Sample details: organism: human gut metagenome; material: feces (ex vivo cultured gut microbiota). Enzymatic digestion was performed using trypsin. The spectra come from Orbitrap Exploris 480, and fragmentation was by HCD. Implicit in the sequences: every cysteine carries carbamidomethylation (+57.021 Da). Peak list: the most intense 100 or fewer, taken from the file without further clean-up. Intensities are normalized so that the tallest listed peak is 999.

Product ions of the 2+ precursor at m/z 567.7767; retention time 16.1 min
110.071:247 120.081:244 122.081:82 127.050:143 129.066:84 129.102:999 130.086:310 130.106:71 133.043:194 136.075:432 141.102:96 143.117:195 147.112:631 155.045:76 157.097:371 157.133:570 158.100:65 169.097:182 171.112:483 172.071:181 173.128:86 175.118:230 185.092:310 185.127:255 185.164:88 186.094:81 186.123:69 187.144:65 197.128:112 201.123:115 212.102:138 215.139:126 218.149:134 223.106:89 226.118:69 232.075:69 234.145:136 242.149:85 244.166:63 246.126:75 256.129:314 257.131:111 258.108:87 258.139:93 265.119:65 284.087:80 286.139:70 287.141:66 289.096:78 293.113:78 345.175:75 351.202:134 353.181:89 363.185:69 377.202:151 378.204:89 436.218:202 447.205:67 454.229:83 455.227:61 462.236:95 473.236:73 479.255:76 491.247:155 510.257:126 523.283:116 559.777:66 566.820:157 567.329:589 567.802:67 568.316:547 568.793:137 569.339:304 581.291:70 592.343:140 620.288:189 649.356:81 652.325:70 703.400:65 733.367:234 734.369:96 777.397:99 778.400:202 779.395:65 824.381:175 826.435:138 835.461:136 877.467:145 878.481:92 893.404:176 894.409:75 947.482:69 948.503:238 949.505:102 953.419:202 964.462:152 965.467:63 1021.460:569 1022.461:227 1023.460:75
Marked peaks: 147.112: y1 +K | 234.145: y2 +S | 363.185: y3 +E | 491.247: y4 +Q | 620.288: y5 +E | 733.367: y6 +L | 893.404: y7 +C | 447.205: y7^2 | 1021.460: y9 +GA | 171.112: b2 +IG | 242.149: b3 +A | 129.102: y1-H2O | 130.086: y1-NH3 | 345.175: y3-H2O | 473.236: y4-H2O | 143.117: a2 | 289.096: int. GAC | 133.043: C(cam) immonium | 130.106: y1-H2O isotope | 734.369: y6 isotope | 894.409: y7 isotope | 1022.461: y9 isotope | 1023.460: y9 2nd isotope
What it could be:
  IGACLEQESK (0.99)
Mods: only the fixed ones | Molecular formula: C46H79N13O18S | Error: +0.2 ppm | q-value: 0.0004 | Precursor neutral mass: 1133.539 Da